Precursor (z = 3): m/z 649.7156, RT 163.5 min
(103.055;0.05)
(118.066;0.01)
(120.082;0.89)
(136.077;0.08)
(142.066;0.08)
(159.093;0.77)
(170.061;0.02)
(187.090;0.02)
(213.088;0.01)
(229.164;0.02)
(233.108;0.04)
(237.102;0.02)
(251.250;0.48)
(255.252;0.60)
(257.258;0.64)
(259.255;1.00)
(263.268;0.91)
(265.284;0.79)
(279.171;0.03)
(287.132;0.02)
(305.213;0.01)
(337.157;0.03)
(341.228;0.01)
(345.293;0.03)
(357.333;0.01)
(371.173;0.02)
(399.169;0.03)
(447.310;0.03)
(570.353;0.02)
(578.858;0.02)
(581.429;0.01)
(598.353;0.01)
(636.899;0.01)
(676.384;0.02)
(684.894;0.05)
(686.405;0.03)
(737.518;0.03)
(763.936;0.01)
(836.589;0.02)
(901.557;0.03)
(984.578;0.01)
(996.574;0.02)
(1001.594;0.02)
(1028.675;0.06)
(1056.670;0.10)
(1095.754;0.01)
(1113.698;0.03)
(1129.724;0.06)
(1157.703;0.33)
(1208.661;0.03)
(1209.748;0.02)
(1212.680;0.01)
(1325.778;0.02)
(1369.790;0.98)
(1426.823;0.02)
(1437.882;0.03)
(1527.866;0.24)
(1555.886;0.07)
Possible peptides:
* [TMTpro]-K[TMTpro]VGYTPDWIFL [99%]
PTMs: a TMTpro tag on the N-terminus and a TMTpro tag on K1 | Molecular formula: C83[13C]14H145N15[15N]4O22 | Error: +4.5 ppm | Backbone bonds with an ion: 8 of 10 | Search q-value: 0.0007 | Precursor neutral mass: 1946.125 Da | Cleavage: one end was not made by the enzyme | Stretches of unproven order: P6-D7, F10-L11
Ion assignments:
* 120.082 = imm F
* 136.077 = imm Y
* 159.093 = imm W
* 279.171 = y2
* 305.213 = intact tag
* 399.169 = int PDW
* 447.310 = b3^2
* 570.353 = b5-H2O^2
* 676.384 = b7-H2O^2
* 737.518 = b1
* 836.589 = b2
* 1028.675 = a4
* 1056.670 = b4
* 1129.724 = a5
* 1157.703 = b5
* 1369.790 = b7
* 1555.886 = b8

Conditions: The sample is from Cricetulus griseus. Recorded for this sample: run type: fraction series; strain: CHO-K1 GS; material: cells; extract: tryptic peptides, high pH reversed-phase fraction; fraction: fraction 4. Protease: trypsin. Spectra were acquired on timsTOF Pro.